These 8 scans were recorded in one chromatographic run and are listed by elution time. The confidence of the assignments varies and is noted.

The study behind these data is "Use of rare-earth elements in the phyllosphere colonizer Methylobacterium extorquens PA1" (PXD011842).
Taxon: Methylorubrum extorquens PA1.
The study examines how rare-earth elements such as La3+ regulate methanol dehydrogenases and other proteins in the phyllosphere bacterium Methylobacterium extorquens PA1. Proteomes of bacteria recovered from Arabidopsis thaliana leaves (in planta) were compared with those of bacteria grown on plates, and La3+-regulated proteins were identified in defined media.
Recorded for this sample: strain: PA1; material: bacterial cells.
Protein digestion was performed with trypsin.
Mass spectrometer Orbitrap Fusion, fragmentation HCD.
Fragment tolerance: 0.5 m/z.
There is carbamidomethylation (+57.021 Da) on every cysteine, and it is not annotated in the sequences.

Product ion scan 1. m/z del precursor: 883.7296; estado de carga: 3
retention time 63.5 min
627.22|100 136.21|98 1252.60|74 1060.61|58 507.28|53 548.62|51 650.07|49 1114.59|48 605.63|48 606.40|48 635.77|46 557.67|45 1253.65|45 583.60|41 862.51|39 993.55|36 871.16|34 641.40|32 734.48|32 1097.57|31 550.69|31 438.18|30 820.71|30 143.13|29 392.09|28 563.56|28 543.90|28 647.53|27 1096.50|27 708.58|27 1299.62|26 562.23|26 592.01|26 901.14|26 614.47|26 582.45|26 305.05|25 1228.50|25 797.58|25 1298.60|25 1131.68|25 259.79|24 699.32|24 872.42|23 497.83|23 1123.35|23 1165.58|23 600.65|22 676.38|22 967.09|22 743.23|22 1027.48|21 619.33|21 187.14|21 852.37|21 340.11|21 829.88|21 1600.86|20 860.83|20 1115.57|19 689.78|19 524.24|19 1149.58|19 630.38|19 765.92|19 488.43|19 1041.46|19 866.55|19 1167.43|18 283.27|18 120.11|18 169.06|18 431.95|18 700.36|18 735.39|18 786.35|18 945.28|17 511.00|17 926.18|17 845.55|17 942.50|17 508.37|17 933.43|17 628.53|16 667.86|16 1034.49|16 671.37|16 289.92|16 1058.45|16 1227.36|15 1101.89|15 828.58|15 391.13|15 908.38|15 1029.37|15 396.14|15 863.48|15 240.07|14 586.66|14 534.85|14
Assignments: 507.28 is y5, 606.40 is y6 +V, 734.48 is y7 +Q, 862.51 is y8 +Q, 431.95 is y8 2+, 993.55 is y9 +M, 1165.58 is y11 +N(deam)G, 583.60 is y11 2+, 1252.60 is y12 +S, 627.22 is y12 2+, 676.38 is y13 2+ +V, 967.09 is y18 2+, 1027.48 is b9, 1114.59 is b10 +S, 557.67 is b10 2+, 614.47 is b11 2+ +I, 1298.60 is b12 +A, 650.07 is b12 2+, 743.23 is b14 2+ +VS, 1096.50 is b10-H2O, 699.32 is b7-H2O or b13 2+, 120.11 is imm F, 136.21 is imm Y, 508.37 is y5 iso1, 735.39 is y7 iso1, 863.48 is y8 iso1, 1115.57 is b10 iso1, 1253.65 is y12 iso1
Sequences that fit:
1. GDDSRGEFYSIAVSN(deam)GMQQVDSGTK (0.80)
Neutral mass: 2648.167 Da

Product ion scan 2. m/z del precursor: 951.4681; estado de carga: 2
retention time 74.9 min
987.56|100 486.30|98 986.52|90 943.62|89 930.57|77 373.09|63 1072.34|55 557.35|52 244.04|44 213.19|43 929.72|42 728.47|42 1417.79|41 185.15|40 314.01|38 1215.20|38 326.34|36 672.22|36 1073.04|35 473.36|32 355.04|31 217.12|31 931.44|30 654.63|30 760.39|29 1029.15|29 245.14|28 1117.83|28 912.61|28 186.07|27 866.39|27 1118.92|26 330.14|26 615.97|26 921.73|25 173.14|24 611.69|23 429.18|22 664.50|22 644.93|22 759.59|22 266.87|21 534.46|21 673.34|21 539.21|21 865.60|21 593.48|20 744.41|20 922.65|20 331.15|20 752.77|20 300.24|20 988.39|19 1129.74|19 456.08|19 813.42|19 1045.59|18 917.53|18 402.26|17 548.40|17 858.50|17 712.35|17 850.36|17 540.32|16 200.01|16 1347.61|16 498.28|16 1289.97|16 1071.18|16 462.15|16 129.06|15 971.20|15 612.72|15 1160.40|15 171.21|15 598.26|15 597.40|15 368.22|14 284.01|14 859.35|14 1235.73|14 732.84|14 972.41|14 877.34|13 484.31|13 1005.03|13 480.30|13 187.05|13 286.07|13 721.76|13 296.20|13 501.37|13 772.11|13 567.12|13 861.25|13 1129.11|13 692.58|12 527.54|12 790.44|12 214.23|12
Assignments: 790.44 is y8, 986.52 is y10 +PV, 615.97 is y12 2+ +LM, 865.60 is y17 2+, 173.14 is b1 +(carb)-E, 244.04 is b2 +A, 373.09 is b3 +E, 486.30 is b4 +L, 557.35 is b5 +A, 672.22 is b6 +D, 129.06 is y1-H2O, 330.14 is y4-H2O, 355.04 is b3-H2O, 539.21 is b5-H2O
Sequences that fit:
1. (carb)-EAELADLMPVKENAGSGK (0.90)
Monoisotopic mass: 1900.9200 Da; Share of listed intensity explained: 22%; Backbone bonds with an ion: 8 of 17; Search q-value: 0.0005; Neutral mass: 1900.922 Da; Residues the ladder does not order: L7-M8, P9-V10, K11-K18

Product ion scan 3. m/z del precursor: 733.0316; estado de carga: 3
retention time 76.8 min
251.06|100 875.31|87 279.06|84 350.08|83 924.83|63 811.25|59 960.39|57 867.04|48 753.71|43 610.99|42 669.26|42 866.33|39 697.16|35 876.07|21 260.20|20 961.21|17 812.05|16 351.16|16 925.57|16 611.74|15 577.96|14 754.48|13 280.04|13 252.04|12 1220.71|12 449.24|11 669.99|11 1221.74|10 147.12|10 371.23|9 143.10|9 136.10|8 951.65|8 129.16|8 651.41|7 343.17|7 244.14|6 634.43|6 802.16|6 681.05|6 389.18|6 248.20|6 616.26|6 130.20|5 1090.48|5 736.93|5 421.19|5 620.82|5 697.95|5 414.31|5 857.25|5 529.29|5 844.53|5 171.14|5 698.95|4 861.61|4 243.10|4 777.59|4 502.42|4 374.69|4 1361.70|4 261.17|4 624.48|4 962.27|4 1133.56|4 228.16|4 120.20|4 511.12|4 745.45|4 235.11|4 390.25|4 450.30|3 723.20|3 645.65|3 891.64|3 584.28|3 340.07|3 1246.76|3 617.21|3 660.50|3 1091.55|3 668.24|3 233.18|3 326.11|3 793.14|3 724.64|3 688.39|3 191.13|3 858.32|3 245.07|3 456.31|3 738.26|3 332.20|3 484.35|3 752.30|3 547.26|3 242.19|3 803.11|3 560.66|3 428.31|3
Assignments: 147.12 is y1 +K, 260.20 is y2 +L, 502.42 is y4 +IE, 1220.71 is y10, 610.99 is y10 2+, 697.16 is y12 2+ +GN(deam), 753.71 is y13 2+ +L, 811.25 is y14 2+ +D, 875.31 is y15 2+ +Q, 924.83 is y16 2+ +V, 279.06 is b2 +DY, 350.08 is b3 +A, 449.24 is b4 +V, 242.19 is y2-H2O, 371.23 is y3-H2O, 484.35 is y4-H2O, 332.20 is b3-H2O, 251.06 is a2, 577.96 is y15-H2O 3+ or y15-NH3 3+, 960.39 is y17 2+ or b17-H2O 2+, 120.20 is imm F, 136.10 is imm Y, 351.16 is b3 iso1, 450.30 is b4 iso1, 1221.74 is y10 iso1
Sequences that fit:
1. DYAVQDLGN(deam)GRTEFQIELK (0.95)
Monoisotopic mass: 2196.0699 Da; Share of listed intensity explained: 59%; Backbone bonds with an ion: 10 of 18; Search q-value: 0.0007; Neutral mass: 2196.073 Da; Residues the ladder does not order: D1-Y2, G8-N9, G10-Q15, I16-E17

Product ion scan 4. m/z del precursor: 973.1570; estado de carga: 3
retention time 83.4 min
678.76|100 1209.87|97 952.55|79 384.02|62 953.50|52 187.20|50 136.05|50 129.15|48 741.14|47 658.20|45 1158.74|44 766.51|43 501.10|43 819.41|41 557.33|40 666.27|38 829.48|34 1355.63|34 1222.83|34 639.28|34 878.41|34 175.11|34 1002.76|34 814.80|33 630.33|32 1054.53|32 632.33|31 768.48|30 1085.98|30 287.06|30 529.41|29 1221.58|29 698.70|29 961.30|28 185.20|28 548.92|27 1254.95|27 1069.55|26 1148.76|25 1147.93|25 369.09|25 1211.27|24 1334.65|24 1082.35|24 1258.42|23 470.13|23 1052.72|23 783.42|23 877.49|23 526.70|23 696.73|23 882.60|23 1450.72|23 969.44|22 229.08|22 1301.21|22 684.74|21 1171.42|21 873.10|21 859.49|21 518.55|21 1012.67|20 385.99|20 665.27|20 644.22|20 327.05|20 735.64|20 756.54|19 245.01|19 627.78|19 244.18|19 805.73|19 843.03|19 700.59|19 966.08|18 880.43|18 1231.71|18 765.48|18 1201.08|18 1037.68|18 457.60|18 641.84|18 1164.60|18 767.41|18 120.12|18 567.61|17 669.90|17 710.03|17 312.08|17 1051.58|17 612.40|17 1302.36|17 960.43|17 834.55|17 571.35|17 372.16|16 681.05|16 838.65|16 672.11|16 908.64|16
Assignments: 175.11 is y1 +R, 766.51 is y6, 384.02 is y6 2+, 952.55 is y8 +GE, 1051.58 is y9 +V, 1164.60 is y10 +L, 1221.58 is y11 +G, 1334.65 is y12 +L, 1002.76 is y18 2+, 501.10 is b4, 1355.63 is b12, 678.76 is b12 2+, 1450.72 is b13-H2O, 783.42 is b7-NH3 or b14-H2O 2+, 877.49 is b16 2+ or y7-H2O, 767.41 is y6 iso1, 953.50 is y8 iso1
Sequences that fit:
1. (carb)-TIKDPDSNIEQAIDLGLVGEPEHVER (0.35)
Neutral mass: 2916.449 Da

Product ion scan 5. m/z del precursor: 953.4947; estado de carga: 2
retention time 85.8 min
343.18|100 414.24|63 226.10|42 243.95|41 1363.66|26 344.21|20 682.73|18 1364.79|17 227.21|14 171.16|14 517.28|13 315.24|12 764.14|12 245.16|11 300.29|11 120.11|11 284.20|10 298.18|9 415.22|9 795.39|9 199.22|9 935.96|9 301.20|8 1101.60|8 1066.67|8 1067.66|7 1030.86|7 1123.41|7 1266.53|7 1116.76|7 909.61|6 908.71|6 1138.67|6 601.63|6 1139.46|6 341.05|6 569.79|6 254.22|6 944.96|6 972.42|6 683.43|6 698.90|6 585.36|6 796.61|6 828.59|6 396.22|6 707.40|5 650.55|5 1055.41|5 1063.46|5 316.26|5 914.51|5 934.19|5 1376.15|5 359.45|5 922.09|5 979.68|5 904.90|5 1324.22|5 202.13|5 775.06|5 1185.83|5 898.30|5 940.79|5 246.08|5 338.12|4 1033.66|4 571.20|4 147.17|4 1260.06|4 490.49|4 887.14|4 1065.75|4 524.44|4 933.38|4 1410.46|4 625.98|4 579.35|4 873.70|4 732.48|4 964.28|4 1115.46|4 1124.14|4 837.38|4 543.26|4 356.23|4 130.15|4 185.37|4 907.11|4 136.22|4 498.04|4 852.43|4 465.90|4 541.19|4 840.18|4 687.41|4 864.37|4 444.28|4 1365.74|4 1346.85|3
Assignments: 147.17 is y1 +K, 517.28 is y5, 795.39 is y7 +YD, 1066.67 is y10 +GTI, 1266.53 is y12 +EA, 1363.66 is y13 +P, 682.73 is y13 2+, 243.95 is b2 +(carb)-SI, 343.18 is b3 +V, 414.24 is b4 +A, 543.26 is b5 +E, 130.15 is y1-NH3, 226.10 is b2-H2O, 396.22 is b4-H2O, 315.24 is a3, 415.22 is b4 iso1, 1364.79 is y13 iso1
Sequences that fit:
1. (carb)-SIVAEPEAGTIYDGTIVK (0.90)
Monoisotopic mass: 1904.9731 Da; Share of listed intensity explained: 44%; Backbone bonds with an ion: 9 of 17; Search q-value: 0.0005; Neutral mass: 1904.975 Da; Residues the ladder does not order: S1-I2, E7-A8, G9-I11, Y12-D13, G14-V17

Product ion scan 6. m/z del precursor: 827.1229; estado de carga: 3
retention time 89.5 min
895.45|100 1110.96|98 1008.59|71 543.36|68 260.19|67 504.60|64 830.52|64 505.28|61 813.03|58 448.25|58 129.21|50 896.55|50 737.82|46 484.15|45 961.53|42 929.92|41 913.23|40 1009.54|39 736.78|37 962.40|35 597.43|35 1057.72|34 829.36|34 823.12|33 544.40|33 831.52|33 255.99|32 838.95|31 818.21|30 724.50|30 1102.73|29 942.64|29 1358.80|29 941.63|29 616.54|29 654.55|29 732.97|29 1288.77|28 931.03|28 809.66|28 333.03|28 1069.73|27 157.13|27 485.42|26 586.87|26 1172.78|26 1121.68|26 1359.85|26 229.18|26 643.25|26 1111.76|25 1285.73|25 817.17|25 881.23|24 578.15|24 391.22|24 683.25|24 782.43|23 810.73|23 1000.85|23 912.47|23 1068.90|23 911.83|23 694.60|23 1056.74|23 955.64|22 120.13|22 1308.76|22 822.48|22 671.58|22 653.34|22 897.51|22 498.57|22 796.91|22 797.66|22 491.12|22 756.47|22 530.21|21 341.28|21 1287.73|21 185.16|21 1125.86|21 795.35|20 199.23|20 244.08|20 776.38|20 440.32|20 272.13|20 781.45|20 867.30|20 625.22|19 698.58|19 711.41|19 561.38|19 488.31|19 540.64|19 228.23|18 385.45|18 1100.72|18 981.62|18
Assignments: 260.19 is y2 +LK, 616.54 is y5 +IKD, 830.52 is y7 +TL, 1172.78 is y11, 586.87 is y11 2+, 1287.73 is y12 +D, 1358.80 is y13 +A, 736.78 is y14 2+ +L, 653.34 is b6, 724.50 is b7 +A, 781.45 is b8 +G, 391.22 is b8 2+, 895.45 is b9 +N, 448.25 is b9 2+, 1008.59 is b10 +I, 1121.68 is b11 +L, 654.55 is b13 2+ +AD, 1110.96 is b22 2+, 129.21 is y1-H2O, 831.52 is y7 iso1, 896.55 is b9 iso1, 1009.54 is b10 iso1, 1359.85 is y13 iso1
Sequences that fit:
1. (carb)-APVRDAAGNILADGDAVTLIKDLK (0.80)
Neutral mass: 2478.347 Da

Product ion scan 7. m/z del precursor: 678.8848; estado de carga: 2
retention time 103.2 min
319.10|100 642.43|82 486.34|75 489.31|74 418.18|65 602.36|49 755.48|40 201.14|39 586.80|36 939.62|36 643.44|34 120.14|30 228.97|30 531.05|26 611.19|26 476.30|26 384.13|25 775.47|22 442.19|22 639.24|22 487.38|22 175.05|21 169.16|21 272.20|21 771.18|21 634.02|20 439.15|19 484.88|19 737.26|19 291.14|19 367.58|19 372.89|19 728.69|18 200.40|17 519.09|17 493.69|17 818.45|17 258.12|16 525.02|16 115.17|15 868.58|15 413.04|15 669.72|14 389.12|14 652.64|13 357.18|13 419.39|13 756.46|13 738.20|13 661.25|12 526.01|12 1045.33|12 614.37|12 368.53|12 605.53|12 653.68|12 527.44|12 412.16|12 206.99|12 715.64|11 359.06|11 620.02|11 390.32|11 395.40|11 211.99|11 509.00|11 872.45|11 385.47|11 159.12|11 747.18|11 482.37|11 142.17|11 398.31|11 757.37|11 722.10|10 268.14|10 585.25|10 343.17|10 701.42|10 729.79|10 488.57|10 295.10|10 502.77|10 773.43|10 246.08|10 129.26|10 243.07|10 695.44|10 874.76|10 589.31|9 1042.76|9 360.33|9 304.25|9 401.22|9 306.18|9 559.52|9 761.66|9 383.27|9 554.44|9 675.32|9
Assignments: none made
Sequences that fit: no peptide assigned
Neutral mass: 1355.755 Da

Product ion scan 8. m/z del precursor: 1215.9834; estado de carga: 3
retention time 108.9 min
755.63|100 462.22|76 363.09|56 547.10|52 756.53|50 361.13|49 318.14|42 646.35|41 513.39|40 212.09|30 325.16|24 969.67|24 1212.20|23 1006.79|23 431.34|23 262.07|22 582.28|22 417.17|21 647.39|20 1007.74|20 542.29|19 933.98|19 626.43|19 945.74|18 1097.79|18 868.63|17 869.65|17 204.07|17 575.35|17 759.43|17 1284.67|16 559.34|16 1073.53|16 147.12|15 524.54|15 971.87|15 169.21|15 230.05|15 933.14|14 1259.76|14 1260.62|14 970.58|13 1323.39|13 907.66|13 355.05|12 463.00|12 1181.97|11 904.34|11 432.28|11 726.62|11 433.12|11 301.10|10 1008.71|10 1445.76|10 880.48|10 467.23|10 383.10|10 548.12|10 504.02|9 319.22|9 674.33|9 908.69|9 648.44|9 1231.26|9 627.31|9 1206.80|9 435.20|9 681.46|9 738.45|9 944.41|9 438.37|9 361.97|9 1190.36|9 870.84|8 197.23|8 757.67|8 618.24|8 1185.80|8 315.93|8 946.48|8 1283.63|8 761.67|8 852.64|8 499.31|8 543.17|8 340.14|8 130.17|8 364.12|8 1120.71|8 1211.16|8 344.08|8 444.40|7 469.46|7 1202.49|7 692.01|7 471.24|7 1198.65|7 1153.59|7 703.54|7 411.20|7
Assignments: 147.12 is y1 +K, 319.22 is y3 +N(deam)G, 756.53 is y7, 513.39 is b6, 626.43 is b7 +L, 1097.79 is b12, 1283.63 is b13 +W, 933.14 is b19 2+, 1445.76 is b28 2+, 130.17 is y1-NH3, 852.64 is y8-NH3, 438.37 is b5-H2O, 627.31 is b7 iso1, 757.67 is y7 iso1
Sequences that fit:
1. VLGGEGLVAETAWPVADQALLVEDEITLPVQIN(deam)GK (0.60)
2. VLGGEGLVAETAWPVADQALLVEDEITLPVQ(deam)INGK (0.15)
3. VLGGEGLVAETAWPVADQALLVEDEITLPVQINGK picked at isotope +1 (0.10)
Deamidation and a 13C precursor both add about 1 Da.
Neutral mass: 3644.928 Da